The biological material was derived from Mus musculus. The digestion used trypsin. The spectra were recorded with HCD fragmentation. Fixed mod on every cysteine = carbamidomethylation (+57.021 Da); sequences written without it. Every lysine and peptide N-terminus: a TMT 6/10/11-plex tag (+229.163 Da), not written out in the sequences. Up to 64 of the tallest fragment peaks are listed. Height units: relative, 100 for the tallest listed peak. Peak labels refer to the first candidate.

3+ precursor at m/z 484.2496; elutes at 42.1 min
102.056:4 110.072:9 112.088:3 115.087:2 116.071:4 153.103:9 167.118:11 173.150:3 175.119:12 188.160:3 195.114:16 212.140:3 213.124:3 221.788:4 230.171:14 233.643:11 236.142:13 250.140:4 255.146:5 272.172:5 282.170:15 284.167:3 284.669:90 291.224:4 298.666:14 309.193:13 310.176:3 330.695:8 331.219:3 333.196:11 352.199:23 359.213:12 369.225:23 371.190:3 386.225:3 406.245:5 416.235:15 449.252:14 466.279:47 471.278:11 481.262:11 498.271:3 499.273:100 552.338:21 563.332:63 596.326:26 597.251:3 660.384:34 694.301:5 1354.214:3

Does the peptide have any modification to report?
Yes. To be listed: phosphorylation on T3.

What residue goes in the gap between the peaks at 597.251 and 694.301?
The interval measures 97.050 and matches proline (P), residue mass 97.053.

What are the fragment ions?
175.119 → y1 +R
272.172 → y2 +P
369.225 → y3 +P
466.279 → y4 +P
233.643 → y4++
563.332 → y5 +P
282.170 → y5++
660.384 → y6 +P
330.695 → y6++
359.213 → b1 +E
416.235 → b2 +G
597.251 → b3 +T(+79.97)
694.301 → b4 +P
255.146 → y2-NH3
352.199 → y3-NH3
449.252 → y4-NH3
499.273 → b3-H3PO4
596.326 → b4-H3PO4
331.219 → a1
167.118 → int PP-CO
195.114 → int PP
102.056 → imm(E)
112.088 → imm(R-NH3)
230.171 → cleaved tag

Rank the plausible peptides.
EGT(+79.97)PPPPPPPR
Assignment confidence: confident
Not ruled out: none close

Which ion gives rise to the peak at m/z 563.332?
m/z 563.332 is due to y5, that is, the last 5 residues (PPPPR), charge 1+.

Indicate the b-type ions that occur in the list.
b1, b2, b3 and b4.

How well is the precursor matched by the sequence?
Theoretical m/z = 484.2480, thus error = +3.4 ppm.

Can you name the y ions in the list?
y1, y2, y3, y4, y5 and y6.